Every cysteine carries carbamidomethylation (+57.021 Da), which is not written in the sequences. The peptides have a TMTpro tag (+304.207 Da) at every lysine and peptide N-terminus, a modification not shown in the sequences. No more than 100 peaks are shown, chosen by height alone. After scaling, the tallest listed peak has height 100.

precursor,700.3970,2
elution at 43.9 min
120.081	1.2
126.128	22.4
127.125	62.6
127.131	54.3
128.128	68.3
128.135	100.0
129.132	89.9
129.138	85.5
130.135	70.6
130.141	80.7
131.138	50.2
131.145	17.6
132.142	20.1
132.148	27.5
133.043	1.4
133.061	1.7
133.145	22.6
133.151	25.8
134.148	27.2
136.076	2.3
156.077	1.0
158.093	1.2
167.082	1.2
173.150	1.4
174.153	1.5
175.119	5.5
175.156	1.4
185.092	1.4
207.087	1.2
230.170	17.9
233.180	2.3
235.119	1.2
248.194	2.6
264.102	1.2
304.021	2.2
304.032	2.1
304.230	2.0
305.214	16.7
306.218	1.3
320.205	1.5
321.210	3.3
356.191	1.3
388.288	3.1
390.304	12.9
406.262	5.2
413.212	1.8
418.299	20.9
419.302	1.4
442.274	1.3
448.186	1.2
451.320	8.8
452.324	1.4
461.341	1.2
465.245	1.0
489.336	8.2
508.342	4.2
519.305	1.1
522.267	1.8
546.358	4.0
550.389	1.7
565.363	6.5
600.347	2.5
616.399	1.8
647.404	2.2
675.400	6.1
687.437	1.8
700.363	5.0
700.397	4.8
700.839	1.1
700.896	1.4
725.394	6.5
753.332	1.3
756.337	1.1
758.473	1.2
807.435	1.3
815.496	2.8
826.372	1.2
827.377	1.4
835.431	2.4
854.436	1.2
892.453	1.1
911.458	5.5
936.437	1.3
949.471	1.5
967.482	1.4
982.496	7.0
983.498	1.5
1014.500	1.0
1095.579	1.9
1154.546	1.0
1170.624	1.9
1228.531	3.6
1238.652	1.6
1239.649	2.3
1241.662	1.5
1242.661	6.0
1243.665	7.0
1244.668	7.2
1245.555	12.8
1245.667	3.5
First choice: LAGECGGK [99%]
Elemental formula: C47[13C]14H104N12[15N]4O18S; Calculated monoisotopic mass: 1398.7786 Da; Matched intensity: 86%; Bonds covered: 7 of 7; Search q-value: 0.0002; Precursor neutral mass: 1398.779 Da; Order not shown by the fragments: none
Matched peaks: 126.128 [tag reporter] | 127.125 [tag reporter] | 127.131 [tag reporter] | 128.128 [tag reporter] | 128.135 [tag reporter] | 129.132 [tag reporter] | 129.138 [tag reporter] | 130.135 [tag reporter] | 130.141 [tag reporter] | 131.138 [tag reporter] | 131.145 [tag reporter] | 132.142 [tag reporter] | 132.148 [tag reporter] | 133.043 [imm C(cam)] | 133.145 [tag reporter] | 133.151 [tag reporter] | 134.148 [tag reporter] | 305.214 [cleaved tag] | 306.218 [cleaved tag isotope] | 390.304 [a1+] | 418.299 [b1+] | 419.302 [b1+ isotope] | 451.320 [y1+] | 452.324 [y1+ isotope] | 461.341 [a2+] | 489.336 [b2+] | 508.342 [y2+] | 546.358 [b3+] | 565.363 [y3+] | 647.404 [a4+] | 675.400 [b4+] | 700.397 [precursor++] | 700.896 [precursor++ isotope] | 725.394 [y4+] | 807.435 [a5+] | 835.431 [b5+] | 854.436 [y5+] | 892.453 [b6+] | 911.458 [y6+] | 949.471 [b7+] | 982.496 [y7+] | 983.498 [y7+ isotope]

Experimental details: Derived from Rattus norvegicus. Sample conditions: strain: Wistar (RjHan:WI), male; material: liver; fraction: 1. Proteins were cut into peptides with trypsin. Spectra were acquired by HCD fragmentation; the instrument was Q Exactive HF.